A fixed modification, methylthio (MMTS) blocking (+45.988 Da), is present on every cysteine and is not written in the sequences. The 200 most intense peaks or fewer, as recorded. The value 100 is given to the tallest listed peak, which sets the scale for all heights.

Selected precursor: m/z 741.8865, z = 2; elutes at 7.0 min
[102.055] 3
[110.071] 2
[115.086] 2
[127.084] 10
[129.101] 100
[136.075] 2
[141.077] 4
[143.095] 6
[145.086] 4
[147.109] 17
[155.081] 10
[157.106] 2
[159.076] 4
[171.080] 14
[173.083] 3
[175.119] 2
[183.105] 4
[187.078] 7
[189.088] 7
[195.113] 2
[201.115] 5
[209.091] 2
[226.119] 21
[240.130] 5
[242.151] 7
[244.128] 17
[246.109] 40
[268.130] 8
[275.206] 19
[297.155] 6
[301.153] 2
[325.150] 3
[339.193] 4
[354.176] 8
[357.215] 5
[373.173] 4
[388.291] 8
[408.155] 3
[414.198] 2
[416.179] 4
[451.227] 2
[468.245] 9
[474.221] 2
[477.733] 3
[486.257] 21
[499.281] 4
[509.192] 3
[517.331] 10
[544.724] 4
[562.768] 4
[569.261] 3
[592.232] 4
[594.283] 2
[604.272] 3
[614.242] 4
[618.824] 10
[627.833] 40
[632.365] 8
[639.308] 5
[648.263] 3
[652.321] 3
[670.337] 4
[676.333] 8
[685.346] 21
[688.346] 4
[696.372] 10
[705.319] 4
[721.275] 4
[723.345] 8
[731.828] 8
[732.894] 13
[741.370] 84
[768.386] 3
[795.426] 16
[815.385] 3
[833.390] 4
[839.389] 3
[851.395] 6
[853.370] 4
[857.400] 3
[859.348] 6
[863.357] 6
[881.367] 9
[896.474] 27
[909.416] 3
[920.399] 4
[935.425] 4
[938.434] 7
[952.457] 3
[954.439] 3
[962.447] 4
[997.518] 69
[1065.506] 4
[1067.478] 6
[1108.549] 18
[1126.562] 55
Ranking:
1. LDKETTYDEIKK | 99%
Elemental formula: C65H107N15O24; Monoisotopic mass: 1481.7613 Da; Mass error: -1.9 ppm; Explained intensity: 50%; Bond coverage: 10 of 11; Organism: Saccharomyces cerevisiae; Measured neutral mass: 1481.758 Da; Stretches of unproven order: none
Marked peaks:
m/z 102.055: immonium E
m/z 129.101: y1-H2O
m/z 136.075: immonium Y
m/z 244.128: DK internal
m/z 275.206: y2
m/z 357.215: b3
m/z 373.173: DKE internal
m/z 388.291: y3
m/z 468.245: b4-H2O
m/z 474.221: DKET internal
m/z 486.257: b4
m/z 509.192: TYDE internal
m/z 517.331: y4
m/z 618.824: y10-H2O 2+
m/z 627.833: y10 2+
m/z 632.365: y5
m/z 670.337: b6-H2O
m/z 676.333: y11-H2O 2+
m/z 685.346: y11 2+
m/z 688.346: b6
m/z 795.426: y6
m/z 896.474: y7
m/z 997.518: y8
m/z 1108.549: y9-H2O
m/z 1126.562: y9

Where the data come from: The specimen is from Saccharomyces cerevisiae. Sample details: material: extracellular vesicles. Proteins were digested with trypsin. The spectra were recorded on Q Exactive.